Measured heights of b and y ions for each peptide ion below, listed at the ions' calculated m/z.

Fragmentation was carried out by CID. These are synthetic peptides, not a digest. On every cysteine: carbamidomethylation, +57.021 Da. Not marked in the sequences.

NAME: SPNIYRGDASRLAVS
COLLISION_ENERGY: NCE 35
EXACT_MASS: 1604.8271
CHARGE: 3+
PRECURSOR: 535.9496
Ion m/z|Int.|label
185.09|70|b2+
205.12|20|y2+
299.14|40|b3+
366.20|30|b6++
412.22|80|b4+
452.22|70|b8++
487.74|30|b9++
516.28|60|y10++
545.34|30|y5+
575.28|10|b5+
597.81|640|y11++
609.30|70|b11++
632.37|40|y6+
654.36|290|y12++
665.85|10|b12++
701.37|320|b13++
703.41|100|y7+
711.38|1000|y13++
750.90|620|b14++
759.90|60|y14++
875.46|20|y9+
//

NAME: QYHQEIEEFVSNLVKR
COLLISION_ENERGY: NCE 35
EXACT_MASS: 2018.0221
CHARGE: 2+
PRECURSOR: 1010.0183
Ion m/z|Int.|label
402.28|48|y3+
429.19|48|b3+
557.25|95|b4+
629.41|95|y5+
686.29|95|b5+
716.44|381|y6+
731.90|95|y12++
795.93|95|y13++
799.37|143|b6+
815.51|238|y7+
858.92|48|b14++
864.46|1000|y14++
928.42|95|b7+
945.99|143|y15++
962.58|286|y8+
1057.46|48|b8+
1091.62|286|y9+
1204.53|95|b9+
1220.66|428|y10+
1303.60|95|b10+
1333.75|286|y11+
1462.79|238|y12+
1590.85|143|y13+
1716.82|48|b14+
1844.92|48|b15+
//

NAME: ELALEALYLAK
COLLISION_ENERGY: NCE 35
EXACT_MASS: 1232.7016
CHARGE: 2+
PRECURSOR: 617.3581
Ion m/z|Int.|label
218.15|40|y2+
243.13|340|b2+
314.17|240|b3+
331.23|100|y3+
427.26|150|b4+
494.30|380|y4+
496.29|60|y9++
552.84|30|y10++
556.30|160|b5+
607.38|270|y5+
627.33|100|b6+
678.42|400|y6+
740.42|260|b7+
807.46|640|y7+
903.48|110|b8+
920.55|290|y8+
991.58|1000|y9+
1016.57|100|b9+
1087.60|110|b10+
1104.67|20|y10+
//

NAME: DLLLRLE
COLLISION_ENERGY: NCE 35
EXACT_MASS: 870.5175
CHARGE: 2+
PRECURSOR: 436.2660
Ion m/z|Int.|label
148.06|93|y1+
229.12|611|b2+
261.14|167|y2+
265.67|37|y4++
322.21|315|y5++
342.20|593|b3+
417.25|315|y3+
455.29|333|b4+
530.33|1000|y4+
611.39|111|b5+
643.41|871|y5+
724.47|56|b6+
//

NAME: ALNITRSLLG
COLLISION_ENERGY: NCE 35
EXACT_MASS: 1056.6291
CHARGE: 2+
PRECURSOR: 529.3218
Ion m/z|Int.|label
185.13|40|b2+
189.12|160|y2+
299.17|80|b3+
302.21|20|y3+
389.24|20|y4+
412.26|100|b4+
435.26|250|b8++
437.26|90|y8++
491.81|1000|b9++
493.80|30|y9++
513.30|50|b5+
545.34|60|y5+
646.39|250|y6+
669.40|50|b6+
756.44|50|b7+
759.47|60|y7+
869.52|600|b8+
873.52|130|y8+
//

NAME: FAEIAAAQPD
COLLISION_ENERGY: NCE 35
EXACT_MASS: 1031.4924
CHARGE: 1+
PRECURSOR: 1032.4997
Ion m/z|Int.|label
461.24|10|b4+
532.28|30|b5+
572.27|10|y6+
603.31|120|b6+
674.35|270|b7+
802.41|1000|b8+
899.46|30|b9+
//

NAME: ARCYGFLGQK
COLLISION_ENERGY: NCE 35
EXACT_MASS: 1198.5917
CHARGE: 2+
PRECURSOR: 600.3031
Ion m/z|Int.|label
228.15|60|b2+
275.17|30|y2+
296.68|80|y5++
332.19|340|y3+
378.17|20|b6++
388.18|40|b3+
406.72|10|y7++
434.71|90|b7++
445.28|260|y4+
463.22|60|b8++
486.73|60|y8++
527.25|40|b9++
551.24|120|b4+
564.78|30|y9++
592.35|900|y5+
608.26|70|b5+
649.37|160|y6+
755.33|600|b6+
812.43|120|y7+
868.41|1000|b7+
925.43|530|b8+
972.46|200|y8+
1053.49|760|b9+
//

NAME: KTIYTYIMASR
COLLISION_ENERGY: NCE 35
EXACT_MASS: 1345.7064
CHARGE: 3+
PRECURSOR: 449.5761
Ion m/z|Int.|label
175.12|30|y1+
232.62|260|y4++
262.15|120|y2+
289.16|270|y5++
304.18|20|b5++
333.19|520|y3+
343.23|40|b3+
370.69|60|y6++
385.71|120|b6++
421.22|100|y7++
442.25|120|b7++
464.23|1000|y4+
502.75|10|y8++
506.30|30|b4+
507.77|200|b8++
543.29|110|b9++
559.29|10|y9++
577.31|270|y5+
586.80|30|b10++
607.34|110|b5+
609.81|10|y10++
740.38|20|y6+
770.41|590|b6+
883.49|200|b7+
//

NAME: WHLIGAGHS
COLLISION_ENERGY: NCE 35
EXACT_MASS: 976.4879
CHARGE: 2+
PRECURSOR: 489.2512
Ion m/z|Int.|label
243.11|27|y2+
300.13|53|y3+
324.15|1000|b2+
327.68|13|y7++
368.20|13|b7++
371.17|53|y4+
396.21|347|y8++
428.19|533|y5+
436.73|1000|b8++
437.23|707|b3+
541.27|333|y6+
550.31|173|b4+
607.34|40|b5+
654.36|987|y7+
678.37|40|b6+
735.39|53|b7+
791.42|53|y8+
872.45|40|b8+
//